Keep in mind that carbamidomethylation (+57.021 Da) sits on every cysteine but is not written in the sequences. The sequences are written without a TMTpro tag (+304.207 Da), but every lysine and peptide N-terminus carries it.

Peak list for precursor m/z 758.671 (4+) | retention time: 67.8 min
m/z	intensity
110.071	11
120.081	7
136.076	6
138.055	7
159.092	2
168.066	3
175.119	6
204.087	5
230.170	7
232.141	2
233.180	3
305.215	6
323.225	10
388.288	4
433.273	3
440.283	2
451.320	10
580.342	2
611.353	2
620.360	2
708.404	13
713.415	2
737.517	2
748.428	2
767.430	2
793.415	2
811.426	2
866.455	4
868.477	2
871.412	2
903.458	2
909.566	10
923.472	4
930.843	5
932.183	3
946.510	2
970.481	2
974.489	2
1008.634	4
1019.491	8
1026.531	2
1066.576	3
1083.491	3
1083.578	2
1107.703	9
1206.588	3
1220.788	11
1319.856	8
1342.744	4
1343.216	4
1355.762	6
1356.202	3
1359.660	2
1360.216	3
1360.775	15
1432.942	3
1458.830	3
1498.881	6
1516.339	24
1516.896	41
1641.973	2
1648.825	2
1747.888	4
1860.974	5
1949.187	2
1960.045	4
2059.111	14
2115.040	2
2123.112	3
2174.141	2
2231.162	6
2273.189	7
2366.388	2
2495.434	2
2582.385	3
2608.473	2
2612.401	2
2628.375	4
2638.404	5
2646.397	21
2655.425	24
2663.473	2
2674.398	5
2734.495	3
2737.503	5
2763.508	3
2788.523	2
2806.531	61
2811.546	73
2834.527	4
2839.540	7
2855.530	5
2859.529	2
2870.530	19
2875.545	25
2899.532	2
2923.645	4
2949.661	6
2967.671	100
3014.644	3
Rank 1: KGDVVIVLTGW[+15.9949]RPGSGFTNTM[+15.9949]R (35%)
Observed mass: 3030.655 Da
Fragment matches: {"prec++": 1516.339, "y19-CH4SO+": 2059.111, "b6+": 1220.788, "b3+": 909.566, "b5+": 1107.703, "b7+": 1319.856, "y10-CH4SO+": 1019.491, "imm F": 120.081, "b21-H2O+": 2839.540, "y21-CH4SO+": 2231.162, "y1+": 175.119, "b20++": 1355.762, "cleaved tag": 305.215, "y17-CH4SO+": 1860.974, "b4+": 1008.634, "y18-CH4SO+": 1960.045, "y16-CH4SO+": 1747.888, "b8+": 1432.942, "y19+": 2123.112, "y10+": 1083.491, "y15-CH4SO+": 1648.825, "b12+": 1949.187, "y20-CH4SO+": 2174.141, "imm W": 159.092, "b18+": 2495.434, "b1+": 737.517}

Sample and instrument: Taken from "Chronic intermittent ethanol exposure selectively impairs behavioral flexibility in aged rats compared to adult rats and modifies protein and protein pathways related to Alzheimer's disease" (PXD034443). Taxonomy: Rattus norvegicus. Sample conditions: material: hippocampus; time: young adult (8 weeks old at start); tmt mix: ethanol gavage and water gavage rats; fraction: 23. Peptides were produced with trypsin as the protease. Spectrometer: Q Exactive HF.